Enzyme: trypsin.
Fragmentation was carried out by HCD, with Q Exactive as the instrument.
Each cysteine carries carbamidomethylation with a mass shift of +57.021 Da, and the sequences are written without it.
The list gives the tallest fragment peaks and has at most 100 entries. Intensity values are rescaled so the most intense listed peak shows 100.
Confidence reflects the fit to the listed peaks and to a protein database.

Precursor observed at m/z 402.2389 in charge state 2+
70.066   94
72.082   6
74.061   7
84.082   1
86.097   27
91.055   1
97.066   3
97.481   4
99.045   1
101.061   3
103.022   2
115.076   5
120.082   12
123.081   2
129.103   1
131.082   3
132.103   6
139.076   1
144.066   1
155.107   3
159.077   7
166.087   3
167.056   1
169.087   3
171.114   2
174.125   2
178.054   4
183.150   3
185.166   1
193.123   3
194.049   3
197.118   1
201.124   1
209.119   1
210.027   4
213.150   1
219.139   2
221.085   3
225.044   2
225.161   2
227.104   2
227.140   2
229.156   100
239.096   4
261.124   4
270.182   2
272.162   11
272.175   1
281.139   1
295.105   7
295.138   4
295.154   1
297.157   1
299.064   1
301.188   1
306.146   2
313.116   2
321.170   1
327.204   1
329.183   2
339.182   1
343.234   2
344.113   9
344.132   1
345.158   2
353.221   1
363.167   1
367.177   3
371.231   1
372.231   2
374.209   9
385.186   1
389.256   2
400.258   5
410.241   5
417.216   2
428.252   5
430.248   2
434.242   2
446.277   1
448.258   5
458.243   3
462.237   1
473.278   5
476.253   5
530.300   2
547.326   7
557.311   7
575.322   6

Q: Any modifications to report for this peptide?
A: No.

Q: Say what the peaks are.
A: 132.10 y1 | 229.16 y2 | 159.08 b2 | 272.16 b3 | 371.23 b4 | 428.25 b5 | 575.32 b6 | 353.22 b4-H2O | 410.24 b5-H2O | 557.31 b6-H2O | 74.06 a1 | 131.08 a2 | 343.23 a4 | 400.26 a5 | 547.33 a6 | 171.11 internal GL | 270.18 internal GLV | 327.20 internal GLVG | 70.07 Imm-P | 72.08 Imm-V | 86.10 Imm-L/I | 120.08 Imm-F

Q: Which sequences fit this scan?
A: TGLVGFPI
Probability correct: 98%

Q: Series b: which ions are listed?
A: b2, b3, b4, b5 and b6.

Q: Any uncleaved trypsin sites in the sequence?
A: None.

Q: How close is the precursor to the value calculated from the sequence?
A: By calculation the m/z is 402.2367, which means an error of +5.4 ppm.